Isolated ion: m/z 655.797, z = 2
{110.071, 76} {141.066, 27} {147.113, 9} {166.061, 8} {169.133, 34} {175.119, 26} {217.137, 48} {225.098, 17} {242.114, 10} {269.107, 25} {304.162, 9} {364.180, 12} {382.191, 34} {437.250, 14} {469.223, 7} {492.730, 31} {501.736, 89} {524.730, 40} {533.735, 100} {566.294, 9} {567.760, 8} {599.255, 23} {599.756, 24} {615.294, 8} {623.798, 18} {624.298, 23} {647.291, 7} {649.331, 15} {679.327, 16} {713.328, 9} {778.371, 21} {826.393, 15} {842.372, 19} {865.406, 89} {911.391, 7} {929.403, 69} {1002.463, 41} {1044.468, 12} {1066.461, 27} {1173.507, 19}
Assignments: 110.071 (imm H), 175.119 (y1), 217.137 (a2), 225.098 (int. HS), 269.107 (int. MH), 364.180 (b3-H2O), 382.191 (b3), 437.250 (y3), 469.223 (b4), 501.736 (y8-CH4SO++), 524.730 (y8-H2O++), 533.735 (y8++), 566.294 (y4), 599.255 (y9++), 599.756 (y9++ isotope), 623.798 (precursor-CH4SO++), 624.298 (precursor-CH4SO++ isotope), 649.331 (y5-CH4SO), 713.328 (y5), 778.371 (y6-CH4SO), 842.372 (y6), 865.406 (y7-CH4SO), 911.391 (y7-H2O), 929.403 (y7), 1002.463 (y8-CH4SO), 1066.461 (y8)
What it could be:
- IMHSEM[Oxidation]EYVR (confidence 0.99)
Mods: oxidation on M6 | Share of listed intensity explained: 81% | Cleavages seen: 8 of 9

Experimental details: The sample was sourced from Prevotella intermedia ATCC 25611 = DSM 20706. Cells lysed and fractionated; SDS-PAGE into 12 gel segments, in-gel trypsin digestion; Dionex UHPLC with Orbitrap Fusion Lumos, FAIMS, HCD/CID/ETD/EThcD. Conditions of this sample: strain: ATCC 25611. Enzyme: trypsin. Acquisition was done on Orbitrap Fusion Lumos.